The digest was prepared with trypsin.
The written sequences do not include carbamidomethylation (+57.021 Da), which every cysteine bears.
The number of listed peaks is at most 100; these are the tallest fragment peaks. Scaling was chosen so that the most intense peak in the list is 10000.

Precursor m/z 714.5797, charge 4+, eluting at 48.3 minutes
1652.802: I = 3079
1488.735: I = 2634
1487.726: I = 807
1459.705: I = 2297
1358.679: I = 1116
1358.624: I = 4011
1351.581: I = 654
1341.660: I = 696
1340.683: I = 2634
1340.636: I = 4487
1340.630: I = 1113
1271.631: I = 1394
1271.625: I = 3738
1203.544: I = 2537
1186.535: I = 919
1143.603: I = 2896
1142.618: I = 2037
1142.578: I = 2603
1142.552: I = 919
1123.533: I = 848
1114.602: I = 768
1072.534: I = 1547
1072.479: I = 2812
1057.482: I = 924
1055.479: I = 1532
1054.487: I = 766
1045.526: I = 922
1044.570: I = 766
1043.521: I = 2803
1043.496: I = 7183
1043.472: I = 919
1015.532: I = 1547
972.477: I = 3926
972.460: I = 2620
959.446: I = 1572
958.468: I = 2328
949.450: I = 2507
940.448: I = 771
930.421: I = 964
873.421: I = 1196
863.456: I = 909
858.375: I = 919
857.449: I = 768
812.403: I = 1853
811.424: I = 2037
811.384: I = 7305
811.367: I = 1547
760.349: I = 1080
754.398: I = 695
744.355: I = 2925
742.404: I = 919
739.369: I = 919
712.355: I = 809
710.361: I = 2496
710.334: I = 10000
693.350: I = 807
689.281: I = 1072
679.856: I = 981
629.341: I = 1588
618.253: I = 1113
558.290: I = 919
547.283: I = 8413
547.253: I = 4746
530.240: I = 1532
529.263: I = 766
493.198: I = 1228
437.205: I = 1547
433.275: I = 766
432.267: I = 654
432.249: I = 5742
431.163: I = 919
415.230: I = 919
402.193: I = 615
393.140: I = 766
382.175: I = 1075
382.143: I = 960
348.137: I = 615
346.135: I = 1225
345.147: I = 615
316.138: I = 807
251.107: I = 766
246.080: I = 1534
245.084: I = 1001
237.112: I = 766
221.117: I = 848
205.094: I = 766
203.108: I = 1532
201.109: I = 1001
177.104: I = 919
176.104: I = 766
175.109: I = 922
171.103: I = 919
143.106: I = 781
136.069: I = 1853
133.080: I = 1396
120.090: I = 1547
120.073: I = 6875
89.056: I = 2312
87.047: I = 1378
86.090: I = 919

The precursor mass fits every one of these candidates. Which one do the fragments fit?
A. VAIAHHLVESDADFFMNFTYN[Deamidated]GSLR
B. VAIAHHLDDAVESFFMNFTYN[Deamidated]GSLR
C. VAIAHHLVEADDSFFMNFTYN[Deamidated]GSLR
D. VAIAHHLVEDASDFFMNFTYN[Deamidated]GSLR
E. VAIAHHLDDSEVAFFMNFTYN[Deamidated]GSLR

B fits best.

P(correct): 0.99
Peak identities:
432.25 y4
547.28 y5
710.33 y6
811.38 y7
958.47 y8
1072.48 y9
1203.54 y10
1057.48 y18²⁺
629.34 b6
742.40 b7
857.45 b8
972.48 b9
1043.52 b10
1142.58 b11
1271.63 b12
1358.68 b13
679.86 b13²⁺
1652.80 b15
949.45 b17²⁺
415.23 y4-NH3
529.26 y5-H2O
530.24 y5-NH3
940.45 y8-H2O
1054.49 y9-H2O
1055.48 y9-NH3
1186.54 y10-NH3
1340.64 b13-H2O
1487.73 b14-H2O
744.36 b14-H2O²⁺
1015.53 a10
1114.60 a11
382.18 SFF internal
1341.66 b13-H2O+i